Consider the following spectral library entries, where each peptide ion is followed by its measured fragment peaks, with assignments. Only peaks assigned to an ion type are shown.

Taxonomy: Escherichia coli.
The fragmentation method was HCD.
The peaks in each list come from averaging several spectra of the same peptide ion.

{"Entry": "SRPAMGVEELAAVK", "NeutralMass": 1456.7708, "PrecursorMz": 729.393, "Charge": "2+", "msms": [[102.055,18.54,"imm(E)"],[104.053,11.55,"imm(M)"],[129.102,80.43,"y1-H2O"],[130.086,49.78,"y1-NH3"],[143.118,10.70,"internal AV-CO"],[147.113,100.00,"y1"],[157.134,5.36,"internal LA-CO"],[169.097,6.49,"internal PA"],[171.113,7.91,"internal AV"],[185.129,7.44,"internal LA"],[215.139,40.94,"internal EL-CO"],[227.115,35.59,"b2-NH3"],[228.171,9.38,"y2-H2O"],[243.134,51.55,"internal EL"],[244.141,30.53,"b2"],[246.181,60.20,"y2"],[256.166,5.56,"internal LAA"],[259.092,7.43,"internal EE"],[317.219,41.51,"y3"],[388.256,15.81,"y4"],[414.705,10.68,"b8(2+)"],[479.227,51.58,"b9(2+)"],[501.340,8.49,"y5"],[535.769,41.01,"b10(2+)"],[543.272,5.21,"b5"],[571.288,32.90,"b11(2+)"],[600.294,7.48,"b6"],[606.808,10.80,"b12(2+)"],[607.823,6.71,"y12(2+)"],[699.357,13.92,"b7"],[720.390,8.80,"p-H2O(2+)"],[828.403,19.82,"b8"],[957.446,66.81,"b9"],[1070.531,19.21,"b10"],[1113.573,12.81,"a11"],[1141.570,27.33,"b11"],[1184.611,25.06,"a12"],[1212.605,66.18,"b12"],[1283.681,20.52,"a13"],[1311.675,25.93,"b13"]]}
Confidence: very high, 99%

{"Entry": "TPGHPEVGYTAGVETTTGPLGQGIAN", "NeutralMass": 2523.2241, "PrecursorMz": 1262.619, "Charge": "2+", "msms": [[110.071,43.07,"imm(H)"],[133.061,37.33,"y1"],[183.149,80.03,"internal PL-CO"],[187.072,30.83,"y2-NH3"],[199.108,19.59,"b2"],[204.098,83.74,"y2"],[211.145,46.31,"internal PL"],[227.103,32.40,"internal PE"],[242.151,30.30,"internal GIA"],[243.109,100.00,"internal GQG"],[256.130,32.06,"b3"],[325.188,35.13,"internal GPLG"],[326.172,31.91,"internal PEV"],[375.176,29.00,"b4-H2O"],[396.224,56.88,"internal PLGQ"],[546.258,25.22,"internal PEVGY"],[619.284,59.08,"b6"],[647.311,24.63,"internal PEVGYT"],[690.357,35.30,"a7"],[700.341,31.93,"b7-H2O"],[718.349,86.67,"b7"],[757.364,27.22,"b8-H2O"],[769.423,25.88,"y8"],[775.370,51.56,"b8"],[938.439,56.40,"b9"],[1021.483,26.10,"b10-H2O"],[1039.495,35.45,"b10"],[1110.529,42.19,"b11"],[1167.545,67.14,"b12"],[1266.615,71.73,"b13"],[1395.658,52.78,"b14"]]}
Confidence: very high, 99%

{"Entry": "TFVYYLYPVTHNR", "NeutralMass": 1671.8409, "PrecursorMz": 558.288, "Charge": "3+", "msms": [[120.081,54.35,"imm(F)"],[136.076,100.00,"imm(Y)"],[158.092,8.91,"y1-NH3"],[169.133,9.21,"internal PV-CO"],[175.119,56.54,"y1"],[197.128,9.74,"internal PV"],[201.123,16.22,"internal VT"],[221.128,93.16,"a2"],[235.144,14.81,"internal VY-CO"],[249.123,50.34,"b2"],[263.139,15.48,"internal VY"],[272.135,2.98,"y2-NH3"],[299.139,22.01,"internal YY-CO"],[327.133,26.34,"internal YY"],[348.192,5.66,"b3"],[426.206,14.58,"internal VYY"],[527.269,15.62,"y4"],[706.368,7.90,"y6-NH3"],[723.388,71.53,"y6"],[886.453,19.97,"y7"],[999.538,16.63,"y8"]]}
Confidence: very high, 99%

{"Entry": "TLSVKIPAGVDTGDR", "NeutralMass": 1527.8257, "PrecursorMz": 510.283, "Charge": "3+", "msms": [[72.082,63.87,"imm(V)"],[74.061,18.93,"a1"],[84.082,25.76,"imm(K-NH3)"],[86.098,94.48,"imm(L/I)"],[129.103,93.60,"internal GV-CO"],[141.104,6.51,"internal PA-CO"],[157.098,11.65,"internal GV"],[159.078,8.25,"internal TG"],[159.114,5.18,"internal SV-CO"],[169.098,6.56,"internal PA"],[175.121,22.72,"y1"],[183.151,16.63,"internal IP-CO"],[187.109,6.07,"internal SV"],[187.146,100.00,"a2"],[197.130,8.10,"b2-H2O"],[211.146,6.80,"internal IP"],[215.141,19.15,"b2"],[315.206,6.57,"internal SVK"],[347.171,6.20,"y3"],[410.280,6.54,"internal KIPA"],[444.217,6.44,"y9(2+)"],[448.219,22.20,"y4"],[563.246,23.46,"y5"],[564.807,4.65,"y11(2+)"],[719.336,8.53,"y7"],[887.429,35.99,"y9"]]}
Confidence: very high, 99%